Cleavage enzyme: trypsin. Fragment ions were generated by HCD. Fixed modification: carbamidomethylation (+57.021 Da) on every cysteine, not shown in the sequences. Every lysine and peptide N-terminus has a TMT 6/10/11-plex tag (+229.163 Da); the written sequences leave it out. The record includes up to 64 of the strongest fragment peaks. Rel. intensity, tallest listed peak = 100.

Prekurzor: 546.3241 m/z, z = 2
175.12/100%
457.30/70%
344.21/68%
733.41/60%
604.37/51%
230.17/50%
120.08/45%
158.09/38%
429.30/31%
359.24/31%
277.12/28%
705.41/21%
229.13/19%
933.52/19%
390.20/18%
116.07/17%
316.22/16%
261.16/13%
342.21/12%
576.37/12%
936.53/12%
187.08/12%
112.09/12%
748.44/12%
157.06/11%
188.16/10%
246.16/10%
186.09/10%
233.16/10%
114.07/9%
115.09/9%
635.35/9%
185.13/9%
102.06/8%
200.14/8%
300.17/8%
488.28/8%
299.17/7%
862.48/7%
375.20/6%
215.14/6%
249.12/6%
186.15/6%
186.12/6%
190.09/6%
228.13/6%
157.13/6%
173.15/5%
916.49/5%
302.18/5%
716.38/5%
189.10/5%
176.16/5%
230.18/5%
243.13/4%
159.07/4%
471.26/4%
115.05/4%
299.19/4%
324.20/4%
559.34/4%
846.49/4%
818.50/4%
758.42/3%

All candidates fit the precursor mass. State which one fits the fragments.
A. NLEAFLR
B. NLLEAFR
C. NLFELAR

C, which is NLFELAR. How many b and y ions match? 5 for A, 5 for B and 11 for C.

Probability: 0.99
Annotation: 175.12 (y_1+), 246.16 (y_2+), 359.24 (y_3+), 488.28 (y_4+), 635.35 (y_5+), 748.44 (y_6+), 344.21 (b_1+), 457.30 (b_2+), 604.37 (b_3+), 733.41 (b_4+), 846.49 (b_5+), 158.09 (y_1-NH3+), 229.13 (y_2-NH3+), 342.21 (y_3-NH3+), 471.26 (y_4-NH3+), 716.38 (b_4-NH3+), 316.22 (a_1+), 429.30 (a_2+), 576.37 (a_3+), 705.41 (a_4+), 818.50 (a_5+), 157.13 (internal LA-CO), 185.13 (internal LA), 215.14 (internal EL-CO), 233.16 (internal LF-CO), 243.13 (internal EL), 249.12 (internal FE-CO), 261.16 (internal LF), 277.12 (internal FE), 390.20 (internal LFE), 102.06 (E immonium), 112.09 (R-NH3 immonium), 120.08 (F immonium), 230.17 (intact tag)